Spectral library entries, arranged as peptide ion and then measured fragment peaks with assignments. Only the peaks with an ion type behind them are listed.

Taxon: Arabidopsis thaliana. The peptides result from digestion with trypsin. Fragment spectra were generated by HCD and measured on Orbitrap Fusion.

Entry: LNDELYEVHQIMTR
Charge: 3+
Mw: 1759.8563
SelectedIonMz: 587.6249
msms:
  785.410: 999  # y6
  1013.523: 664  # y8
  648.350: 577  # y5
  393.209: 488  # y6 2+
  1176.578: 474  # y9
  884.480: 463  # y7
  767.375: 427  # y12 2+
  645.334: 402  # y10 2+
  245.076: 368  # DE internal
  520.294: 323  # y4
  175.119: 303  # y1
  228.134: 272  # b2
  407.206: 261  # y3
  442.741: 242  # y7 2+
  507.266: 234  # y8 2+
  359.119: 233  # NDE internal
  824.392: 233  # y13 2+
  358.161: 226  # DEL internal
  136.076: 222  # immonium Y
  230.076: 183  # ND internal
  700.860: 182  # y11-H2O 2+
  211.107: 167  # b2-NH3
  249.161: 137  # LY-CO internal
  343.162: 132  # b3
  455.179: 131  # b4-NH3
  498.262: 129  # y8-H2O 2+
  215.138: 121  # EL-CO internal
  709.849: 120  # y11 2+
  293.113: 116  # YE internal
  110.071: 115  # immonium H
  815.879: 110  # y13-NH3 2+
  276.168: 105  # y2
  277.156: 93  # LY internal
  498.755: 93  # y8-NH3 2+
  200.138: 80  # a2
  243.132: 76  # EL internal
Certainty: 99%